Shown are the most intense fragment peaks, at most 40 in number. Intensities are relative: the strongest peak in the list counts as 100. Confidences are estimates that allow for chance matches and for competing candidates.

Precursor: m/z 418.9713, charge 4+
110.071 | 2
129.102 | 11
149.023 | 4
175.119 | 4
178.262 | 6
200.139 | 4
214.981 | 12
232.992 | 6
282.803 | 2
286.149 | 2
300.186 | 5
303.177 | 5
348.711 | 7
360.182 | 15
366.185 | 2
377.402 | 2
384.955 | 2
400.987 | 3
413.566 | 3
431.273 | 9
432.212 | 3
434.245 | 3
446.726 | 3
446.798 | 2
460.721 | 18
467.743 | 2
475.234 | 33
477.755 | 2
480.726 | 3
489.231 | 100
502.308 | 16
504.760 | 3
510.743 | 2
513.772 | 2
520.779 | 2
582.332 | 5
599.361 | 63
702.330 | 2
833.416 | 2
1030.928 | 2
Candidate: RRGFSDSGGGPPAKQR
ID confidence: near certain
Modified residues: none
Mass error: +0.4 ppm
Explained intensity: 70%
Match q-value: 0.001
Neutral mass: 1671.856 Da
Residues whose order the peaks leave open: R1-D6
Matched peaks: 175.119 (y1), 303.177 (y2), 431.273 (y3), 502.308 (y4), 599.361 (y5), 300.186 (y5^2+), 348.711 (y6^2+), 434.245 (y9^2+), 477.755 (y10^2+), 360.182 (b6^2+), 432.212 (b8^2+), 460.721 (b9^2+), 489.231 (b10^2+), 286.149 (y2-NH3), 582.332 (y5-NH3), 702.330 (b6-NH3), 200.139 (int. AK)

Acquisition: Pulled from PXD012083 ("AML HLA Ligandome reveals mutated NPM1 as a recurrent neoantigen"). Derived from Homo sapiens. No protease was added before measurement. Fragmentation was done with HCD.